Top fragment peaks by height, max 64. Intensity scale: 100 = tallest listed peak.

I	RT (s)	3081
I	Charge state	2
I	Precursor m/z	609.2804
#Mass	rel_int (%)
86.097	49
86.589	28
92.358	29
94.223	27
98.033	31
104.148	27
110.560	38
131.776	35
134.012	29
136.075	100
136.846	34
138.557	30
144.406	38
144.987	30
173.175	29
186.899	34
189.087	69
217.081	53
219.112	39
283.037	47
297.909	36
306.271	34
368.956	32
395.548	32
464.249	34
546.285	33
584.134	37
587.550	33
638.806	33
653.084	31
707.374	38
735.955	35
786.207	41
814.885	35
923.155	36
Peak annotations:
- 136.075: immonium Y
- 189.087: a2
- 217.081: b2
- 707.374: y7
- 464.249: y4
Shortlist:
* SEYMVGSYGPK: 90%
Modifications: none
Chemical formula: C54H80N12O18S
Theoretical neutral mass: 1216.5434 Da
Precursor error: +2.3 ppm
Matched intensity: 22%
Cleavages seen: 3 of 10
Source protein: Rho GDP-dissociation inhibitor 1 (ARHGDIA, A0A671YPH1)
Residues: 142-152
Species: Sparus aurata
Order not shown by the fragments: S1-E2, Y3-M4, V5-S7, Y8-K11

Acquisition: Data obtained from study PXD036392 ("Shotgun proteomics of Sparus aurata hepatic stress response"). The material is from Sparus aurata. Experimental condition: material: liver; trial: overcrowding; time: 54 days. Digestion was done with trypsin. What were the spectra measured on? Q Exactive.